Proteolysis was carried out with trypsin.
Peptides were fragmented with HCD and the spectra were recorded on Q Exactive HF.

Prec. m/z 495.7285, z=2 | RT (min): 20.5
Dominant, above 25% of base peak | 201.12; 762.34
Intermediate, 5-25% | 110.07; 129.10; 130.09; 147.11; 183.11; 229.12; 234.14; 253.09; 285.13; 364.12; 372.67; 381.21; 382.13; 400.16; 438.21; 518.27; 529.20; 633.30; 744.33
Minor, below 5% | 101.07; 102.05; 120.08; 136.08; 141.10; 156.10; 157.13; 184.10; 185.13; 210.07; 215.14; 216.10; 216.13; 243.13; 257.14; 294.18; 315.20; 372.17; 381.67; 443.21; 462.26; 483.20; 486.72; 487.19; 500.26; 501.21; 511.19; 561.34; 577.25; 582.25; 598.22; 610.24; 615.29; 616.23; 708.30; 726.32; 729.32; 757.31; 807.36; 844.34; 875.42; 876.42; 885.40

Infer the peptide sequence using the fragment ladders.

Since the precursor at m/z 495.7285 has charge 2+, its neutral mass is 989.442 Da.

The y ions, taken from the C-terminus, build up from water plus a proton (19.018):
y1 147.11: +128.09 = K
y2 234.14: +87.03 = S
y3 381.21: +147.07 = F
y4 518.27: +137.06 = H
y5 633.30: +115.03 = D
y6 762.34: +129.04 = E
y7 875.42: +113.08 = L/I
From the last y ion to the whole peptide (MH+): 115.03 = D

The b ions, taken from the N-terminus, build up from a proton (1.007):
b2 229.12: +228.11 = a gap, perhaps D + L/I, or E + V, or M + P
b? 610.24: +381.12 = a gap that this step does not resolve
b? 757.31: +147.07 = F
b? 844.34: +87.03 = S
Delta mass, final b ion to full peptide (MH+ minus water): 128.10 = K

The sequence assigned to this spectrum is DLEDHFSK, and its computed mass is 989.445 Da. The steps do not tell L from I, so the letters chosen there are not shown by the ladders.

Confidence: 0.99
Fragment matches: y1 at 147.11; y2 at 234.14; y3 at 381.21; y4 at 518.27; y5 at 633.30; y6 at 762.34; y6++ at 381.67; y7 at 875.42; y7++ at 438.21; b2 at 229.12; b5 at 610.24; b6 at 757.31; b7 at 844.34; y1-H2O at 129.10; y1-NH3 at 130.09; y2-H2O at 216.13; y4-H2O at 500.26; y5-H2O at 615.29; y6-H2O at 744.33; y6-H2O++ at 372.67; a2 at 201.12; a5 at 582.25; a6 at 729.32; prec-H2O++ at 486.72; LE-CO internal at 215.14; LE internal at 243.13; DH internal at 253.09; HF-CO internal at 257.14; HF internal at 285.13; EDH-H2O internal at 364.12; HFS internal at 372.17; EDH internal at 382.13; DHF internal at 400.16; DHFS internal at 487.19; EDHF internal at 529.20; Imm-E at 102.05; Imm-H at 110.07; Imm-F at 120.08